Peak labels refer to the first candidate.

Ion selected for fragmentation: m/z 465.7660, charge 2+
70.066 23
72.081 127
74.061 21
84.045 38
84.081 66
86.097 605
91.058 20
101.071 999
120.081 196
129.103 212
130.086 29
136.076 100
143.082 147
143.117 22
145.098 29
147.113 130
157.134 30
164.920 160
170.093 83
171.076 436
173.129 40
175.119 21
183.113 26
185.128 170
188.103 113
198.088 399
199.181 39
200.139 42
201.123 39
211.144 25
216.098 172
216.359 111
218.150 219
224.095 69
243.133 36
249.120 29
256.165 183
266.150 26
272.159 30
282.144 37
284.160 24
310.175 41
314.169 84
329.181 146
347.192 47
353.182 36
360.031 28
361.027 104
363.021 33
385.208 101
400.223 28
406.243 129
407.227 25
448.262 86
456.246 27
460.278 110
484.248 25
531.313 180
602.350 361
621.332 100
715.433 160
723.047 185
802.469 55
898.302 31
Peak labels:
  147.113 y1
  218.150 y2
  347.192 y3
  460.278 y4
  531.313 y5
  602.350 y6
  715.433 y7
  802.469 y8
  216.098 b2
  329.181 b3
  400.223 b4
  129.103 y1-H2O
  130.086 y1-NH3
  200.139 y2-H2O
  201.123 y2-NH3
  198.088 b2-H2O
  101.071 a1
  188.103 a2
  143.082 internal AA
  157.134 internal IA-CO
  185.128 internal IA
  243.133 internal LE
  256.165 internal IAA
  272.159 internal SIA
  314.169 internal ALE
  385.208 internal AALE
  84.045 E-H2O immonium
  84.081 K-NH3 immonium
  86.097 L/I immonium
Proposed peptide: (cam)-ASIAALEAK
Match confidence: 0.90
Elemental formula: C40H71N11O14; Monoisotopic mass: 929.5182 Da; Explained intensity: 66%; Protein's organism: Mus musculus; Residues the ladder does not order: none

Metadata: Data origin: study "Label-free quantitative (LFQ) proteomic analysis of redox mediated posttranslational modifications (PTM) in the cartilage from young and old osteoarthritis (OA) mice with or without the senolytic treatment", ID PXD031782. Sample source (organism): Mus musculus. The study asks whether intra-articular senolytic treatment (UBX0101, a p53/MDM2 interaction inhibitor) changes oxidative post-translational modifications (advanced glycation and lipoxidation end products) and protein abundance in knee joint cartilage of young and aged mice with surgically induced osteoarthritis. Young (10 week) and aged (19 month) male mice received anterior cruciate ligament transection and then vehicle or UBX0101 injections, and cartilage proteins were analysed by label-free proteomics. Sample conditions: strain: C57BL/6; material: knee joint cartilage; health: osteoarthritis (anterior cruciate ligament transection). Digestion: trypsin. Spectrometer: Q Exactive HF.